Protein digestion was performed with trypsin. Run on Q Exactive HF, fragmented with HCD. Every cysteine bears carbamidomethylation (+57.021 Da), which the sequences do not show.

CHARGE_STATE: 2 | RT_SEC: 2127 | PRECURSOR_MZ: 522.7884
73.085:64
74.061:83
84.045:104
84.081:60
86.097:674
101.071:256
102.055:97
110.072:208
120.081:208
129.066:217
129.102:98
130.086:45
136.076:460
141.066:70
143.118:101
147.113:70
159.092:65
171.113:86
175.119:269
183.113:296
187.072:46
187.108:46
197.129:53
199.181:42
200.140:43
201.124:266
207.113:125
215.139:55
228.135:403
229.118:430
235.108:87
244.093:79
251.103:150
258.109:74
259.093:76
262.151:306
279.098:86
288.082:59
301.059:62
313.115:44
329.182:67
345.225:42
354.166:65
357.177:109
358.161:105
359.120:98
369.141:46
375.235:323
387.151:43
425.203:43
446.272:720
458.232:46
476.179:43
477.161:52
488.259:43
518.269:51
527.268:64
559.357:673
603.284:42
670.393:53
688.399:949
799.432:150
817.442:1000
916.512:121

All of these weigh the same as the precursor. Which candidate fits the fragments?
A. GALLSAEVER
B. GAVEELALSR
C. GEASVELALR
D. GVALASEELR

(B)
Match counts for b and y ions: 3 for A, 11 for B, 3 for C and 3 for D.

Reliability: 0.99
Fragment matches: {"817.442": "y7", "688.399": "y6", "446.272": "y4", "86.097": "immonium L/I", "559.357": "y5", "229.118": "int(VE)", "228.135": "b3", "375.235": "y3", "262.151": "y2", "183.113": "int(LS-H2O)", "175.119": "y1", "201.124": "int(LS)", "101.071": "a2", "129.066": "b2", "799.432": "y7-H2O", "916.512": "y8", "357.177": "b4", "358.161": "int(VEE)", "84.045": "immonium E-H2O", "143.118": "int(AV-CO)", "102.055": "immonium E", "171.113": "int(AV)", "259.093": "int(EE)", "329.182": "a4", "670.393": "y6-H2O", "200.140": "a3"}